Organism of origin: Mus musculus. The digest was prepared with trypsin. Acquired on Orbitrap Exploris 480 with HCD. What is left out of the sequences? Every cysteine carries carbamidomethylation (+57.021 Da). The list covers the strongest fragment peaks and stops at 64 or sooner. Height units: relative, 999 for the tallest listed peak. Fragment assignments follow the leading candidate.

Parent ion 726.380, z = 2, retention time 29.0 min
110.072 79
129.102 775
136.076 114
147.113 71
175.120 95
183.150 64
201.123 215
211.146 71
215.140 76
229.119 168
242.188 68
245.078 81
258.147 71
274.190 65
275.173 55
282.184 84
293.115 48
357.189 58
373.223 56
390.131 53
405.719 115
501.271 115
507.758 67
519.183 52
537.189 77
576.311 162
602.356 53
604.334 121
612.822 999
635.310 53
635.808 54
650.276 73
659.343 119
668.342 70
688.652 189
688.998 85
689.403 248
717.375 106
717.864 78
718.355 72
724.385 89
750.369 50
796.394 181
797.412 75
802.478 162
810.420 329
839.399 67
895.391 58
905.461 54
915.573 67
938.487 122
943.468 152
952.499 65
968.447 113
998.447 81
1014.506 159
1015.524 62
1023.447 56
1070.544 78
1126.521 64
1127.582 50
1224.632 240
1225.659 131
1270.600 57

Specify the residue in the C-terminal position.
The residue is arginine (R).

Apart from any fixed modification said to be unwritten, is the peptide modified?
No reportable modification.

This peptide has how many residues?
Length: 12 residues.

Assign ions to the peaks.
175.120: y1, 373.223: y3, 602.356: y5, 689.403: y6, 802.478: y7, 915.573: y8, 604.334: y10++, 245.078: b2, 537.189: b4, 650.276: b5, 390.131: b3-H2O, 519.183: b4-H2O, 717.375: parent-H2O++, 717.864: parent-NH3++, 136.076: imm Y

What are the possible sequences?
EDYELISTKPTR - highly likely

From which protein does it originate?
Receptor-interacting serine/threonine-protein kinase 2 (Ripk2, P58801), residues 471 to 482.

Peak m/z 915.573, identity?
The peak at m/z 915.573 is assigned to y8, which represents the last 8 residues (LISTKPTR), charge 1+.

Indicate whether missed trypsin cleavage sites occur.
None.